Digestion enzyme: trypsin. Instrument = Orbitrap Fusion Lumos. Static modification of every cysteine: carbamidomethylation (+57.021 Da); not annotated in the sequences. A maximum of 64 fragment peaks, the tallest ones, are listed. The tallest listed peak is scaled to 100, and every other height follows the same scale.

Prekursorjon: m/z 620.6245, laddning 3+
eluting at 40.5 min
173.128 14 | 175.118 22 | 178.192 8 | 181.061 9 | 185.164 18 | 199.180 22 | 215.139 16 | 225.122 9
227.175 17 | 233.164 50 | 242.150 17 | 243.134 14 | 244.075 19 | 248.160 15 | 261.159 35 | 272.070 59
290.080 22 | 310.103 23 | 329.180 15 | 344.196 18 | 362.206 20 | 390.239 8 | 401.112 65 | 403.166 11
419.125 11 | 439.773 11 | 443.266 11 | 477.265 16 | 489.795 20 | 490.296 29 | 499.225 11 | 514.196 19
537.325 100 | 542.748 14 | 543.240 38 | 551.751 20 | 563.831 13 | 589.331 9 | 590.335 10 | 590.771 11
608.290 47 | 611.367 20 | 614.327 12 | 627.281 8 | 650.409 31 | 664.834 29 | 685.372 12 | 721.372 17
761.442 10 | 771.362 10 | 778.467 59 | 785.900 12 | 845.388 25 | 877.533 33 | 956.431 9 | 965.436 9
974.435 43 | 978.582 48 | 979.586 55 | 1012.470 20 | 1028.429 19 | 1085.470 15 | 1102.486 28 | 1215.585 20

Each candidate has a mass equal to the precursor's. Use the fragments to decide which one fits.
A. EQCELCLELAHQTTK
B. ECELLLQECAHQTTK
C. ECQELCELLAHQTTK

B, ECELLLQECAHQTTK. The counts of b and y ions that match are 4 for A, 15 for B and 6 for C.

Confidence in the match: secure
Marked peaks:
| m/z | ion |
|---|---|
| 248.16 | y2 +TK |
| 477.27 | y4 +QT |
| 614.33 | y5 +H |
| 685.37 | y6 +A |
| 845.39 | y7 +C |
| 974.44 | y8 +E |
| 1102.49 | y9 +Q |
| 551.75 | y9^2 |
| 1215.59 | y10 +L |
| 608.29 | y10^2 |
| 664.83 | y11^2 +L |
| 721.37 | y12^2 +L |
| 785.90 | y13^2 +E |
| 290.08 | b2 +EC |
| 419.13 | b3 +E |
| 956.43 | y8-H2O |
| 1085.47 | y9-NH3 |
| 542.75 | y9-H2O^2 |
| 543.24 | y9-NH3^2 |
| 272.07 | b2-H2O |
| 401.11 | b3-H2O |
| 514.20 | b4-H2O |
| 627.28 | b5-H2O |
| 403.17 | internal CEL |
Looks chimeric with: LFTVQIPHKR, 2+, precursor 619.87. Ions: y1 175.12, b2 261.16, b3 362.21, y4 537.33, b5 589.33, y5 650.41, y6 778.47, y7 877.53, y8 978.58